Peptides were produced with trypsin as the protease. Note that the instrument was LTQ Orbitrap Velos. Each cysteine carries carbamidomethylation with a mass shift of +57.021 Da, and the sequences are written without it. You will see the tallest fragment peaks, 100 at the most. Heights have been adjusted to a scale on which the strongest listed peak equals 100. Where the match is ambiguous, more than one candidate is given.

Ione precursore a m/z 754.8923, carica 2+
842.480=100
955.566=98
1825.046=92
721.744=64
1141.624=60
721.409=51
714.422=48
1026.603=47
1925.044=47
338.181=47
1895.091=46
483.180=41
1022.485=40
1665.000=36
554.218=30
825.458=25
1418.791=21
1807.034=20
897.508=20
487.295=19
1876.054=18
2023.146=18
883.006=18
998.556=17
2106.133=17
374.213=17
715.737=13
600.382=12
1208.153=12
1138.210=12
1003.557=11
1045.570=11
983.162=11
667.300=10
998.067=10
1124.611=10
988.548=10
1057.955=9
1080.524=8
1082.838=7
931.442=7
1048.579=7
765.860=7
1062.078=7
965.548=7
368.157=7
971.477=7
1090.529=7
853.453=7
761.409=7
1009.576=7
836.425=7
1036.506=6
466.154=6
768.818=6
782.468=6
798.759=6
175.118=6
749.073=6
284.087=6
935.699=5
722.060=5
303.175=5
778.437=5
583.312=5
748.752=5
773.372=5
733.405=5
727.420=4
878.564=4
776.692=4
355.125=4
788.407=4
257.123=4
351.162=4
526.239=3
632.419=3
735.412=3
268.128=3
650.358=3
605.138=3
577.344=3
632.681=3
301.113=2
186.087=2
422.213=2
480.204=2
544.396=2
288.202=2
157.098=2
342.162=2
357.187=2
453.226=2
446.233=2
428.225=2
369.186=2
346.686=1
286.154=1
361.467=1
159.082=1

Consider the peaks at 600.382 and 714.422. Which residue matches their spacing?
Delta = 114.040; match: asparagine (N) (residue mass 114.043).

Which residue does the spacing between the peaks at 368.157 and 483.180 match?
The residue matching the gap of 115.023 is aspartate (D), residue mass 115.027.

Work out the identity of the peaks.
175.118 y_1, 303.175 y_2, 374.213 y_3, 487.295 y_4, 600.382 y_5, 714.422 y_6, 842.480 y_7, 955.566 y_8, 1026.603 y_9, 1141.624 y_10, 368.157 b_4, 483.180 b_5, 554.218 b_6, 667.300 b_7, 1022.485 b_10, 286.154 y_2-NH3, 357.187 y_3-NH3, 825.458 y_7-NH3, 1009.576 y_9-NH3, 1124.611 y_10-NH3, 466.154 b_5-NH3, 186.087 int(GQ), 257.123 int(AGQ), 301.113 int(GQD)

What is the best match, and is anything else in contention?
[-17.0265]-QAGQDALQNLLAQR [firm]

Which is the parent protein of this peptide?
Ubiquitin-like domain-containing protein (LOC112283865, A0A7I4BST2), residues 802 to 815.